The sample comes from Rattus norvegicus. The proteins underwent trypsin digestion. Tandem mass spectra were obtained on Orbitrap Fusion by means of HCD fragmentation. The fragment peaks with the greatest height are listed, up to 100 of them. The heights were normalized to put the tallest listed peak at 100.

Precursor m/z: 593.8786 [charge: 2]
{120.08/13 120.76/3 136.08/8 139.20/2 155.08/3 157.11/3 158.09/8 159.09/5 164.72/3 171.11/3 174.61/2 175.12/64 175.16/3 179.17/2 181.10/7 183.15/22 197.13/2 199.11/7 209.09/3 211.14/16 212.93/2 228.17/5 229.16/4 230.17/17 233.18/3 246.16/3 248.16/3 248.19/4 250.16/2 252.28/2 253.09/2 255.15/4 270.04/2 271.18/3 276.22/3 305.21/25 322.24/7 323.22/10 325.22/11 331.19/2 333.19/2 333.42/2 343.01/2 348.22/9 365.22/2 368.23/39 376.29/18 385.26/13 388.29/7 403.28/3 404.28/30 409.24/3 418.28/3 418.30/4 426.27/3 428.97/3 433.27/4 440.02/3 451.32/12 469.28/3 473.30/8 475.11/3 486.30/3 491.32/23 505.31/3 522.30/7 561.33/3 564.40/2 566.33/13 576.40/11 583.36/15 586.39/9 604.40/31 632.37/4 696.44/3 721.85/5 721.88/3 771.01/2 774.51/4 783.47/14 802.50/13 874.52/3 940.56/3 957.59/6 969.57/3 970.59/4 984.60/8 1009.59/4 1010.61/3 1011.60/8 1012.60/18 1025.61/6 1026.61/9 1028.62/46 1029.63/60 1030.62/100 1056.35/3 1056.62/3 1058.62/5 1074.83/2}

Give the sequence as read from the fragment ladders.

The precursor ion (m/z 593.8786, charge 2+) has a neutral mass of 1185.743 Da.

y ladder from the C-terminus, baseline water + proton = 19.018:
y1 175.12: +156.10 = R
y3 385.26: +210.14 = a mass that would fit L/I + P
y4 486.30: +101.04 = T
y5 583.36: +97.06 = P
y6 696.44: +113.08 = L/I
y7 783.47: +87.03 = S
Last y ion to whole peptide (MH+): 403.28 = V with the terminal +304.21

The b-ion series, read from the N-terminus, with a start of 1.007 (one proton):
b1 404.28: +403.27 = V with the terminal +304.21
b2 491.32: +87.04 = S
b3 604.40: +113.08 = L/I
b5 802.50: +198.10 = a mass that would fit P + T
From the end of the b ladder to the whole peptide (MH+, less water): 366.24 = an unresolved gap

Reading, N- to C-terminus: [TMTpro]-VSLPT{210.14}R (unresolved stretches are given as masses). Read L as L or I.

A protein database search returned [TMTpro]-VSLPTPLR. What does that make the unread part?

PL accounts for the 210.14 gap (calc. 210.137).
Calculated mass 1185.741 Da; observed 1185.743 Da.

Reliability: 99%
Labelled peaks: 175.12 -> y1+, 385.26 -> y3+, 486.30 -> y4+, 583.36 -> y5+, 696.44 -> y6+, 783.47 -> y7+, 404.28 -> b1+, 491.32 -> b2+, 604.40 -> b3+, 802.50 -> b5+, 157.11 -> y1-H2O+, 158.09 -> y1-NH3+, 271.18 -> y2-NH3+, 368.23 -> y3-NH3+, 469.28 -> y4-NH3+, 566.33 -> y5-NH3+, 473.30 -> b2-H2O+, 586.39 -> b3-H2O+, 376.29 -> a1+, 576.40 -> a3+, 774.51 -> a5+, 409.24 -> int. LPTP, 305.21 -> cleaved tag